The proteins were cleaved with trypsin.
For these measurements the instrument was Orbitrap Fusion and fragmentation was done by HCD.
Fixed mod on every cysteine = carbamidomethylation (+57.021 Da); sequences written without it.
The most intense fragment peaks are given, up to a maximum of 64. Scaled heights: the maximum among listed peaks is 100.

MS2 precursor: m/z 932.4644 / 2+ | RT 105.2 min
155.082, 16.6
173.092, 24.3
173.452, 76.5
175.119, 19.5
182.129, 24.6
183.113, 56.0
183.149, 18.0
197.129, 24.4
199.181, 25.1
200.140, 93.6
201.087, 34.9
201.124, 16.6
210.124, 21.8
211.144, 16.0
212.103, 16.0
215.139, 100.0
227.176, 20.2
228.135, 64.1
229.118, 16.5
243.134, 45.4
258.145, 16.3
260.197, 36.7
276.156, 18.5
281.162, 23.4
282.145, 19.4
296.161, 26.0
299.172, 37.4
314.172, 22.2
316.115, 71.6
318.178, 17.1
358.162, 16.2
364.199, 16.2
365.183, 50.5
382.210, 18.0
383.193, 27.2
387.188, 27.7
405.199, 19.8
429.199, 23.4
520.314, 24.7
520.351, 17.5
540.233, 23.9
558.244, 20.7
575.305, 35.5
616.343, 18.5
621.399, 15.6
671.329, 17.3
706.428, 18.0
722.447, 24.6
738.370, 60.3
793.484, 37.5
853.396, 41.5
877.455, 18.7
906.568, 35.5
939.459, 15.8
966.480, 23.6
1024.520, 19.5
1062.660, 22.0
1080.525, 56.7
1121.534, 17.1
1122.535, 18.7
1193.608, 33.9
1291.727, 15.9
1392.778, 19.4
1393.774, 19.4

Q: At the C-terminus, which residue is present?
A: Lysine, symbol K.

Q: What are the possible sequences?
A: EIAEDLINLDYGIEEK (99%)

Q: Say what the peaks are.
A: 276.156 [y2], 405.199 [y3], 575.305 [y5], 738.370 [y6], 853.396 [y7], 966.480 [y8], 1080.525 [y9], 1193.608 [y10], 243.134 [b2], 314.172 [b3], 558.244 [b5], 671.329 [b6], 258.145 [y2-H2O], 387.188 [y3-H2O], 296.161 [b3-H2O], 540.233 [b5-H2O], 215.139 [a2], 316.115 [int AED], 358.162 [int EDL], 429.199 [int IAED]
Looks chimeric with: QVATATNDGVIATTFILK [z=2] - 228.135 [b2], 260.197 [y2], 299.172 [b3], 520.351 [y4], 621.399 [y5], 722.447 [y6], 793.484 [y7], 906.568 [y8], 1062.660 [y10], 1291.727 [y12], 1392.778 [y13]